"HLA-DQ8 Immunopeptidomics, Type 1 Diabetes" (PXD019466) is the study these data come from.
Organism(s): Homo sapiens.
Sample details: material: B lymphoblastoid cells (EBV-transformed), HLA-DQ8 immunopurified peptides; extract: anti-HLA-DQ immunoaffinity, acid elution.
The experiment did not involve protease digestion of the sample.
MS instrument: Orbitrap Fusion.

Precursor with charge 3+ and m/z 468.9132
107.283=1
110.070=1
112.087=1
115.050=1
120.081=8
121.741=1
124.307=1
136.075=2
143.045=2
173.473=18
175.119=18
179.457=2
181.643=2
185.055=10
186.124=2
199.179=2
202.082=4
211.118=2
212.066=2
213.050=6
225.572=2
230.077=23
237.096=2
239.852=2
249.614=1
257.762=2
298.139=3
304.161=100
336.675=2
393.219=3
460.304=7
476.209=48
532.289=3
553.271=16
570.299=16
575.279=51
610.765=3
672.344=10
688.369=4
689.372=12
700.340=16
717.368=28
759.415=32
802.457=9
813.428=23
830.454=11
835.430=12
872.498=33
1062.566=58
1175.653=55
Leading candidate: DNIARFIVGDER, almost certain
Mods: none
Intensity explained: 77%
Bond coverage: 8 of 11
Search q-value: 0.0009
Neutral mass: 1403.718 Da
Order not shown by the fragments: D1-N2, A4-R5, G9-D10
Marked peaks: imm. R-NH3 112.09, imm. F 120.08, y1 175.12, a2 202.08, b2-H2O 212.07, b2-NH3 213.05, b2 230.08, y2 304.16, y4 476.21, b5-NH3 553.27, b5 570.30, y5 575.28, a6 689.37, b6-NH3 700.34, b6 717.37, a7 802.46, b7-NH3 813.43, b7 830.45, y7 835.43, y9 1062.57, y10 1175.65